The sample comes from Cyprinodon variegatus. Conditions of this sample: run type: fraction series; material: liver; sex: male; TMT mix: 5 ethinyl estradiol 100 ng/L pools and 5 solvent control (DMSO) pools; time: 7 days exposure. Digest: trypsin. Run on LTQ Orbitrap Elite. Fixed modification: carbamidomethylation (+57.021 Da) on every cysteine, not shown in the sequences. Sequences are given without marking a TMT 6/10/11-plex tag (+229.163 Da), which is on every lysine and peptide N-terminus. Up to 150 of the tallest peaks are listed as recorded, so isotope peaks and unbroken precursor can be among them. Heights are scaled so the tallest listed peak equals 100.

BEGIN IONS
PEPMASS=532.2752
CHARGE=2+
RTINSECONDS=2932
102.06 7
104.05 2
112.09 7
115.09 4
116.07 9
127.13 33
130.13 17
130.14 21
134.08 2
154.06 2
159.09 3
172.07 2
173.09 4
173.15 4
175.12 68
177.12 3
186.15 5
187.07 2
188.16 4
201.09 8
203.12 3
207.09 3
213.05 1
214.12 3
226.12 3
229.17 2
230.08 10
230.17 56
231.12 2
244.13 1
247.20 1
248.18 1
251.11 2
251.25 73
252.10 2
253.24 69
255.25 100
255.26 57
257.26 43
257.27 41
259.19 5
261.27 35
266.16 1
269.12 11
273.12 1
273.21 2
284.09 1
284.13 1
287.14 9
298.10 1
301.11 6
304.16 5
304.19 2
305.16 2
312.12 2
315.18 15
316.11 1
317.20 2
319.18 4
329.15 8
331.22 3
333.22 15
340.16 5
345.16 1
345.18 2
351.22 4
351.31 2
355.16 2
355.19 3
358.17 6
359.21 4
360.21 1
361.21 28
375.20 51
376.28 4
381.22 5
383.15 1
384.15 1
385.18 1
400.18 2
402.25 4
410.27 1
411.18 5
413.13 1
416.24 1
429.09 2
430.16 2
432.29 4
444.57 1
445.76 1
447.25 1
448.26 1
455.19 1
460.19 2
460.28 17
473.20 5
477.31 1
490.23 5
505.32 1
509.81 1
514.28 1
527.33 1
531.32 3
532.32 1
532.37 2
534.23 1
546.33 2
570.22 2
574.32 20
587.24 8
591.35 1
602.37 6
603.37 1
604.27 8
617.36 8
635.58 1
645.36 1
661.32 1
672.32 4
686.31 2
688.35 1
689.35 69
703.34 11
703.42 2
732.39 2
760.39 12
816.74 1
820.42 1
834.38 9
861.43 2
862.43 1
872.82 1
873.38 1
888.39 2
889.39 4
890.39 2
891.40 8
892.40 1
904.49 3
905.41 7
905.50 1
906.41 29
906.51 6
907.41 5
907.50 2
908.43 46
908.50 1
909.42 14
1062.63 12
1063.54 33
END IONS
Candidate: MVNDAER, 99%
Modified residues: only the fixed ones | Formula: C40[13C]4H75N12[15N]O15S | Calculated mass: 1062.5331 Da | Error: +2.6 ppm | Matched intensity: 40% | Species: Cyprinodon variegatus | Measured neutral mass: 1062.536 Da
Peak annotations: Imm-E 102.06, Imm-M 104.05, Imm-R-NH3 112.09, reporter ion 127.13, reporter ion 130.13, reporter ion 130.14, y1 175.12, intact tag 230.17, y2-NH3 287.14, int. DAE-H2O 298.10, int. NDA 301.11, y2 304.16, y2 isotope 305.16, int. DAE 316.11, int. VND 329.15, a1 333.22, y3-NH3 358.17, b1 361.21, y3 375.20, int. VNDA 400.18, int. NDAE 430.16, a2 432.29, b2 460.28, y4-NH3 473.20, y4 490.23, a3 546.33, b3 574.32, y5-NH3 587.24, y5 604.27, b4-NH3 672.32, y6-NH3 686.31, b4 689.35, y6 703.34, a5 732.39, b5 760.39, precursor 1063.54